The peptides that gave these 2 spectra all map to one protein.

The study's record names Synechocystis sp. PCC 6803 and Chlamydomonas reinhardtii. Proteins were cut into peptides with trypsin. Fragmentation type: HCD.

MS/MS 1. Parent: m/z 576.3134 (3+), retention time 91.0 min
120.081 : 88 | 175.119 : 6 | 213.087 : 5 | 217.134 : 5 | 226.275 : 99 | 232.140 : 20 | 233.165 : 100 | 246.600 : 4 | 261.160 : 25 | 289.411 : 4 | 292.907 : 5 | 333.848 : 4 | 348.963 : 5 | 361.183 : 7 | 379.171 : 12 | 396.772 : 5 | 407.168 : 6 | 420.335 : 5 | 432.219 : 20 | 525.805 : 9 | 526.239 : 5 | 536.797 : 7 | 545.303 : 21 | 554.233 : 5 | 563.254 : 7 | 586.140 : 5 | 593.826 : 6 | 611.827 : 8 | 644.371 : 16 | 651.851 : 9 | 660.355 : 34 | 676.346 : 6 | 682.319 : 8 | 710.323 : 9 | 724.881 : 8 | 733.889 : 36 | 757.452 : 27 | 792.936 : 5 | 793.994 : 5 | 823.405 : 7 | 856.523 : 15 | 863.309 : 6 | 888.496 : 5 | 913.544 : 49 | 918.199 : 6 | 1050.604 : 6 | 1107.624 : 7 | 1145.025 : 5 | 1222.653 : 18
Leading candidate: FIFPDGHGVIVLAEGR
Certainty: high
Peak identities:
120.081 : 88 <imm. F> | 175.119 : 6 <y1> | 213.087 : 5 <internal-PD> | 217.134 : 5 <unknown> | 226.275 : 99 <unknown> | 232.140 : 20 <y2> | 233.165 : 100 <a2> | 246.600 : 4 <unknown> | 261.160 : 25 <b2> | 289.411 : 4 <unknown> | 292.907 : 5 <unknown> | 333.848 : 4 <unknown> | 348.963 : 5 <unknown> | 361.183 : 7 <y3> | 379.171 : 12 <unknown> | 396.772 : 5 <unknown> | 407.168 : 6 <internal-PDGH> | 420.335 : 5 <unknown> | 432.219 : 20 <y4> | 525.805 : 9 <y10^2> | 526.239 : 5 <unknown> | 536.797 : 7 <unknown> | 545.303 : 21 <y5> | 554.233 : 5 <unknown> | 563.254 : 7 <internal-PDGHGV> | 586.140 : 5 <unknown> | 593.826 : 6 <unknown> | 611.827 : 8 <y12^2> | 644.371 : 16 <y6> | 651.851 : 9 <unknown> | 660.355 : 34 <y13^2> | 676.346 : 6 <unknown> | 682.319 : 8 <unknown> | 710.323 : 9 <unknown> | 724.881 : 8 <y14-H2O^2> | 733.889 : 36 <y14^2> | 757.452 : 27 <y7> | 792.936 : 5 <unknown> | 793.994 : 5 <unknown> | 823.405 : 7 <unknown> | 856.523 : 15 <y8> | 863.309 : 6 <unknown> | 888.496 : 5 <unknown> | 913.544 : 49 <y9> | 918.199 : 6 <unknown> | 1050.604 : 6 <y10> | 1107.624 : 7 <y11> | 1145.025 : 5 <unknown> | 1222.653 : 18 <y12>

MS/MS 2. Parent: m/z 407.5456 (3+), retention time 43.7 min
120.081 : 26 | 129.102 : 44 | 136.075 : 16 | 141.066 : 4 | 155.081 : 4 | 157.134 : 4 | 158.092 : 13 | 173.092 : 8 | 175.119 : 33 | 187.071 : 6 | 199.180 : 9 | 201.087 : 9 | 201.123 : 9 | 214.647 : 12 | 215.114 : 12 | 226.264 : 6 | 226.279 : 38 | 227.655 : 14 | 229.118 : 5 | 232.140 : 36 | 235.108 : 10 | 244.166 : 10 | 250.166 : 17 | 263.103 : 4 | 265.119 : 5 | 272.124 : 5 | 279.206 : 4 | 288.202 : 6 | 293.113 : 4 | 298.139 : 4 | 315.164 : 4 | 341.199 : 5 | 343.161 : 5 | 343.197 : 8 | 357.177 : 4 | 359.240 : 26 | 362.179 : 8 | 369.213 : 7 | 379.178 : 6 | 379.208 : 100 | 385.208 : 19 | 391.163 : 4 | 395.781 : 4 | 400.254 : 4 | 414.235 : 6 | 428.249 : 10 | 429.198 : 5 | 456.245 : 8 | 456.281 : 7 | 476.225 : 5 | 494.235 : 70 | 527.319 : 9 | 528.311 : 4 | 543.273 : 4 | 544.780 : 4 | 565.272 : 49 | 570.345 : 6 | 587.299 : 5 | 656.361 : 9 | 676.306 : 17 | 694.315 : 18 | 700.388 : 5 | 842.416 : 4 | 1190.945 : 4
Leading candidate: VKDIAEADFGR
Certainty: high
Peak identities:
120.081 : 26 <imm. F> | 129.102 : 44 <unknown> | 136.075 : 16 <unknown> | 141.066 : 4 <unknown> | 155.081 : 4 <unknown> | 157.134 : 4 <unknown> | 158.092 : 13 <y1-NH3> | 173.092 : 8 <internal-AE-CO> | 175.119 : 33 <y1> | 187.071 : 6 <internal-AD> | 199.180 : 9 <unknown> | 201.087 : 9 <internal-AE> | 201.123 : 9 <internal-DI-CO> | 214.647 : 12 <unknown> | 215.114 : 12 <y2-NH3> | 226.264 : 6 <unknown> | 226.279 : 38 <unknown> | 227.655 : 14 <unknown> | 229.118 : 5 <internal-DI> | 232.140 : 36 <y2> | 235.108 : 10 <internal-DF-CO> | 244.166 : 10 <unknown> | 250.166 : 17 <unknown> | 263.103 : 4 <internal-DF> | 265.119 : 5 <unknown> | 272.124 : 5 <internal-AEA> | 279.206 : 4 <unknown> | 288.202 : 6 <unknown> | 293.113 : 4 <unknown> | 298.139 : 4 <unknown> | 315.164 : 4 <unknown> | 341.199 : 5 <unknown> | 343.161 : 5 <unknown> | 343.197 : 8 <b3> | 357.177 : 4 <unknown> | 359.240 : 26 <unknown> | 362.179 : 8 <y3-NH3> | 369.213 : 7 <unknown> | 379.178 : 6 <unknown> | 379.208 : 100 <y3> | 385.208 : 19 <internal-IAEA> | 391.163 : 4 <internal-ADFG> | 395.781 : 4 <unknown> | 400.254 : 4 <unknown> | 414.235 : 6 <unknown> | 428.249 : 10 <internal-KDIA> | 429.198 : 5 <internal-DIAE> | 456.245 : 8 <unknown> | 456.281 : 7 <b4> | 476.225 : 5 <y4-H2O> | 494.235 : 70 <y4> | 527.319 : 9 <b5> | 528.311 : 4 <unknown> | 543.273 : 4 <unknown> | 544.780 : 4 <unknown> | 565.272 : 49 <y5> | 570.345 : 6 <unknown> | 587.299 : 5 <unknown> | 656.361 : 9 <b6> | 676.306 : 17 <y6-H2O> | 694.315 : 18 <y6> | 700.388 : 5 <unknown> | 842.416 : 4 <unknown> | 1190.945 : 4 <unknown>

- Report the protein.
  Adenosylhomocysteinase (CHLRE_03g204250v5, A8IXE0, Chlamydomonas reinhardtii).

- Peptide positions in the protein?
  VKDIAEADFGR (15-25), FIFPDGHGVIVLAEGR (377-392).

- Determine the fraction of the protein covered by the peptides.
  6%, that is 27 of 483 residues.